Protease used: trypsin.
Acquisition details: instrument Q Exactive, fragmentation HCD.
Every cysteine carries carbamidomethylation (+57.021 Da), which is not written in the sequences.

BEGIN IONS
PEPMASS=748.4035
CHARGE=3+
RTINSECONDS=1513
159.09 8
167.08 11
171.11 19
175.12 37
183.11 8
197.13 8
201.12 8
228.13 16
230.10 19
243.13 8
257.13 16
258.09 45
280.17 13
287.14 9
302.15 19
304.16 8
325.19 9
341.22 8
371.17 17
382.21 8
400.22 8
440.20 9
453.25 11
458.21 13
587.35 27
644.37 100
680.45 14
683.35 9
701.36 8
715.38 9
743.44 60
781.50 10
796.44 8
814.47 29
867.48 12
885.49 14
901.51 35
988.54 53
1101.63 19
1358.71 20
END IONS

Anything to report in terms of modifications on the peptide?
No modifications to list.

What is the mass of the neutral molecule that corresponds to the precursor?
(m/z − 1.00728) × 3 = 2242.189 Da.

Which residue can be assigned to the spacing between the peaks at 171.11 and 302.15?
Observed 131.04, residue mass 131.04, matched to methionine (M).

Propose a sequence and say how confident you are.
VAMLTAGGLAPCLSSAVGGLIER, 0.99

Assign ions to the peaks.
y6 (644.37), y7 (743.44), y10 (988.54), PC internal (258.09), y1 (175.12), y9 (901.51), y8 (814.47), y5 (587.35), y13 (1358.71), PC-CO internal (230.10), y11 (1101.63), b2 (171.11), b3 (302.15), PCL internal (371.17), GGL internal (228.13), b10 (885.49), PCLS internal (458.21), b10-H2O (867.48), y2-NH3 (287.14), b8-H2O (683.35), y14²⁺ (715.38), IE internal (243.13), y3-NH3 (400.22), GGLI internal (341.22), LS-H2O internal (183.11), y2 (304.16), b9-H2O (796.44), b8 (701.36), LS internal (201.12)